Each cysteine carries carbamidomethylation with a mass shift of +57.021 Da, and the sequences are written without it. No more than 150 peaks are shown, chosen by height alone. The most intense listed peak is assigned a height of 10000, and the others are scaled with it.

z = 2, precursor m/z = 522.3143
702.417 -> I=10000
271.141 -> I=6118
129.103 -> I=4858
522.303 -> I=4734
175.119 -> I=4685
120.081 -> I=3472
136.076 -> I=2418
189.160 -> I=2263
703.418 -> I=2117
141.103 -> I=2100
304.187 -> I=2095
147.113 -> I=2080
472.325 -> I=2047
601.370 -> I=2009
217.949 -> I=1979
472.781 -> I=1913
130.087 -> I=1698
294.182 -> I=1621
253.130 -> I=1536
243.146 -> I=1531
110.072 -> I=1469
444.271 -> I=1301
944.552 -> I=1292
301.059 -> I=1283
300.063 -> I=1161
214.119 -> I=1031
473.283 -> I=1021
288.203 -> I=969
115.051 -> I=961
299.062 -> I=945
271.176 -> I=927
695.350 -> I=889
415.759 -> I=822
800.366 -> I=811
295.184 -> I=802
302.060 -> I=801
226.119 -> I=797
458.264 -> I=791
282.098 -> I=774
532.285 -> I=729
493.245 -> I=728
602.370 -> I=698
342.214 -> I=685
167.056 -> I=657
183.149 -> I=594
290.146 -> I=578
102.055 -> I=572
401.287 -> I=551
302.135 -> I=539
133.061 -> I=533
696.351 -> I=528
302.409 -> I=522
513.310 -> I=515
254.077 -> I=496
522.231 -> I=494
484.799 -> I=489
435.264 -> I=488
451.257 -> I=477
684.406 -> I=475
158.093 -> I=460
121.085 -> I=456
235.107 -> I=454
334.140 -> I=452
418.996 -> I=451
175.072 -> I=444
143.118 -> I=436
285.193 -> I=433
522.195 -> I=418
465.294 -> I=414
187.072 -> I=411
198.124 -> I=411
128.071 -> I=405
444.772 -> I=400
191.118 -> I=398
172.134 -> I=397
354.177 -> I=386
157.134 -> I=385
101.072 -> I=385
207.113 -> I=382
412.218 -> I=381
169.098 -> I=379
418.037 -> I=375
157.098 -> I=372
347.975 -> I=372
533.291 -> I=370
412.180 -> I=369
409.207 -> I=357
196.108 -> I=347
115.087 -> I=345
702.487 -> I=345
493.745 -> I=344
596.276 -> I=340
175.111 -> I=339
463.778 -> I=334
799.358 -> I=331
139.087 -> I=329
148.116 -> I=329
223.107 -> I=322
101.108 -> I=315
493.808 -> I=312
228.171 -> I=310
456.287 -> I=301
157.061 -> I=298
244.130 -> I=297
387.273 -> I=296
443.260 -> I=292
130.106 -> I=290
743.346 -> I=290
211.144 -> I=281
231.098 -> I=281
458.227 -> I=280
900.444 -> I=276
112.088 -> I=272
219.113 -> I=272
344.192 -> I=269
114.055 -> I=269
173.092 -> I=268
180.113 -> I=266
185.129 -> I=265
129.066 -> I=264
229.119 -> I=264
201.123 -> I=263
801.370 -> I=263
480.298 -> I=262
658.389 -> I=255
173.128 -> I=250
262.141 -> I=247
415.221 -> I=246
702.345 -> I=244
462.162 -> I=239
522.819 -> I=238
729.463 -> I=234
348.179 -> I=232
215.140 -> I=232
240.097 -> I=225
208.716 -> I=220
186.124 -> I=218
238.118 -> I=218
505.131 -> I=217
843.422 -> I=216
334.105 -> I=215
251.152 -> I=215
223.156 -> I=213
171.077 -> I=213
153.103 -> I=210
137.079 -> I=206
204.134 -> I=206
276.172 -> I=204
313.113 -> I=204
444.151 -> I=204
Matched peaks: y1 +R (175.12) | y2 +I (288.20) | y3 +L (401.29) | y4 +A (472.33) | y5 +E (601.37) | y6 +T (702.42) | y7 +K(gg) (944.55) | y7 2+ (472.78) | b2 +VK(gg) (342.21) | b3 +T (443.26) | b7 2+ (435.26) | y1-NH3 (158.09) | y2-NH3 (271.18) | y6-H2O (684.41) | y7-H2O 2+ (463.78) | parent-H2O 2+ (513.31) | int(TEA) (302.14) | int(TEAL) (415.22) | E immonium (102.06) | R-NH3 immonium (112.09) | y7 2+ isotope (473.28) | y5 isotope (602.37) | y6 isotope (703.42)
Candidate sequences:
1) VK(gg)TEALIR | near certain, 99%
Modifications: a diglycine remnant of ubiquitin on K2
Precursor error: +0.5 ppm
Intensity explained: 28%
Backbone bonds with an ion: 7 of 7
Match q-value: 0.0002
Protein: PI-PLC X domain-containing protein 1 (PLCXD1, Q9NUJ7)
Position in protein: 226-233
Species: Homo sapiens
Order not fixed by the main ion series: none

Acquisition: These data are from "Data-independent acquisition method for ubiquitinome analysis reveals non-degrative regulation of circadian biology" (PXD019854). Sample source (organism): Homo sapiens. Recorded for this sample: strain: U2OS; material: cells; treatment: MG132 (proteasome inhibitor); dose: 10 µM; time: 4 h; medium: DMEM with 10% fetal bovine serum; extract: diGly (K-ε-GG) antibody enrichment; fraction: pool P1. The proteins were cleaved with trypsin. The peptide ions were fragmented by HCD; the mass spectrometer was Q Exactive.